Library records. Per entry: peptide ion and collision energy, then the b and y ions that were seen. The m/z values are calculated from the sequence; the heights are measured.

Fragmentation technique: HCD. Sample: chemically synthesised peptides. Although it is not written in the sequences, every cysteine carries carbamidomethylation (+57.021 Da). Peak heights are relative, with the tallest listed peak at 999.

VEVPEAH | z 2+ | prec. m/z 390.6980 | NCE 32
453.209|999[y4] 229.118|959[b2] 156.077|799[y1] 227.114|709[y2] 552.278|250[y5] 356.156|130[y3]
681.320|40[y6] 328.187|20[b3]

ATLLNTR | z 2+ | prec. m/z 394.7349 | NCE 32
503.294|999[y4] 616.378|849[y5] 175.119|599[y1] 390.210|480[y3] 173.092|180[b2] 717.425|110[y6]
276.167|90[y2]

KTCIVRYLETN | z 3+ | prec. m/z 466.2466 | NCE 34
133.061|999[y1] 582.316|350[b9^2] 517.794|270[b8^2] 234.108|190[y2] 461.252|190[b7^2] 379.721|160[b6^2]
230.150|60[b2] 503.265|60[b4] 632.840|60[b10^2] 1007.552|60[y8] 390.181|40[b3] 1163.624|40[b9]
602.333|30[b5] 758.434|30[b6] 921.497|30[b7] 1034.582|20[b8]

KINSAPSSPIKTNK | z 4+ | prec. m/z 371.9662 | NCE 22
486.280|999[y9^2] 443.261|330[b4] 324.522|170[y9^3] 700.435|60[y6] 787.467|50[y7] 874.499|50[y8]
394.237|40[y7^2] 437.753|40[y8^2] 350.721|30[y6^2] 514.298|30[b5] 257.653|20[b5^2] 356.229|20[b3]
362.203|20[y3] 490.298|20[y4]